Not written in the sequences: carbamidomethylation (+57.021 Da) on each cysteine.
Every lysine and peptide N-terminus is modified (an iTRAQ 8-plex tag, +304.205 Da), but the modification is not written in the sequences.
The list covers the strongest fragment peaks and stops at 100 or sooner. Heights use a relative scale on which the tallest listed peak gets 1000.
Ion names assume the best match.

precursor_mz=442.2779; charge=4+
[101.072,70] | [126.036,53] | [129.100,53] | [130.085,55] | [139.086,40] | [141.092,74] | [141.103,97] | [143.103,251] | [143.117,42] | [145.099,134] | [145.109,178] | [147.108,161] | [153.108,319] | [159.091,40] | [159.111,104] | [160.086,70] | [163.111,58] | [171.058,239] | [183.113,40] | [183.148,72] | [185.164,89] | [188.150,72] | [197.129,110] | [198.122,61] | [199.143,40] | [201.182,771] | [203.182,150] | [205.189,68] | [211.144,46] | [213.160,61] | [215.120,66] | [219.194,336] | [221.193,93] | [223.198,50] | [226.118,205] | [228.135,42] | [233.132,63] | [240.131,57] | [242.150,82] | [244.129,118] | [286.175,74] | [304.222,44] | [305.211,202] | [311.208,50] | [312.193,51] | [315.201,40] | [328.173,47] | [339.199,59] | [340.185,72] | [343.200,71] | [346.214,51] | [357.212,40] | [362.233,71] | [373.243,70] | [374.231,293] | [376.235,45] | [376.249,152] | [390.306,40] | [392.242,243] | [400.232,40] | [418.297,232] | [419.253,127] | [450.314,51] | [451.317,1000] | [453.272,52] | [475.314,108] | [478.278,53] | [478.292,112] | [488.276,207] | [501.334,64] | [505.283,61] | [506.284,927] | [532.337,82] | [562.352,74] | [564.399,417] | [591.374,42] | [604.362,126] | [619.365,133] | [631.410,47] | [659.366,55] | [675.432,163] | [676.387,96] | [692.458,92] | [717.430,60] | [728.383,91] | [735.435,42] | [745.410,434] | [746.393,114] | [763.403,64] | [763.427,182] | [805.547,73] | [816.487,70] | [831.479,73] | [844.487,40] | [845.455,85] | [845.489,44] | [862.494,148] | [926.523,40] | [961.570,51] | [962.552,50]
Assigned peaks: y1 = 451.317 | y2 = 564.399 | y3 = 692.458 | y4 = 805.547 | b1 = 392.242 | b2 = 506.284 | b3 = 619.365 | b4 = 676.387 | b5 = 763.427 | b6 = 862.494 | b7 = 961.570 | y3-NH3 = 675.432 | b2-H2O = 488.276 | b4-NH3 = 659.366 | b5-H2O = 745.410 | b5-NH3 = 746.393 | b6-H2O = 844.487 | b6-NH3 = 845.455 | a2 = 478.292 | a3 = 591.374 | int GSV-H2O = 226.118 | int GSV = 244.129 | int SVV = 286.175 | int LGSV = 357.212 | Imm-Q = 101.072 | cleaved tag = 305.211
Best hit: SNLGSVVLQLK
Confidence: 0.99
Formula: C65[13C]14H140N20[15N]2O22 | Calculated monoisotopic mass: 1765.0923 Da | Source protein: ATP-dependent RNA helicase DHX15 (Dhx15, O35286) | Taxon: Mus musculus | Measured neutral mass: 1765.082 Da

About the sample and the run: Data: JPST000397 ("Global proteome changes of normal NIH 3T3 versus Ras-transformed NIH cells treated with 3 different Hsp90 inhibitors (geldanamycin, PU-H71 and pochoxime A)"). The sample was taken from Mus musculus. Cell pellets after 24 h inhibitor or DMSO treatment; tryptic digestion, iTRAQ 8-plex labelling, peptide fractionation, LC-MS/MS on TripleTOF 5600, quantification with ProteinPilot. Sample conditions: material: cultured fibroblast cells; time: 24 h treatment; medium: DMEM with 10% fetal bovine serum; mixed in run: normal NIH-3T3 and Ras-transformed NIH-3T3 cells treated with vehicle (DMSO), geldanamycin, PU-H71 or pochoxime A. Enzyme used for proteolysis: trypsin. Data were collected on TripleTOF 5600.